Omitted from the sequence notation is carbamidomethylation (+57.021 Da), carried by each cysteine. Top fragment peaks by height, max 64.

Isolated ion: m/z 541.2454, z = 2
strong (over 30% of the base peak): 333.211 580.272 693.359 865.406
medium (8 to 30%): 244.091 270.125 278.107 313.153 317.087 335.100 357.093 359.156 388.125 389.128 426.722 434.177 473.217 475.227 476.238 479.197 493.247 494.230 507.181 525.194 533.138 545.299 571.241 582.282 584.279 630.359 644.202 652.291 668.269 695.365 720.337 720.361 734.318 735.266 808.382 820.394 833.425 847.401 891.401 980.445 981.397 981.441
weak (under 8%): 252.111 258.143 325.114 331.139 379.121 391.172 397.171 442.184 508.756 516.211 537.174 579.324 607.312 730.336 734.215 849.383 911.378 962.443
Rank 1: TDGDISCSVK (near certain, 99%)
Modifications: only the fixed ones; Elemental formula: C42H72N12O19S; Precursor mass error: +0.5 ppm; Explained intensity: 43%; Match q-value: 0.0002; Measured neutral mass: 1080.476 Da; Residues the ladder does not order: S8-K10
Interpreted peaks: y3 = 333.211, y4 = 493.247, y5 = 580.272, y6 = 693.359, y7 = 808.382, y8 = 865.406, y9 = 980.445, b4 = 389.128, y4-H2O = 475.227, y8-H2O = 847.401, b6-H2O = 571.241, int. SCS-H2O = 317.087, int. SCS = 335.100

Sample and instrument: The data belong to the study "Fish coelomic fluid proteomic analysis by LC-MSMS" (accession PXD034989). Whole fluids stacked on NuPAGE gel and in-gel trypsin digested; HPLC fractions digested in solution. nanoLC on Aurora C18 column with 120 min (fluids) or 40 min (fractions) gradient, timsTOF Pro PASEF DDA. The peptides come from proteins digested with trypsin. Which instrument? timsTOF Pro.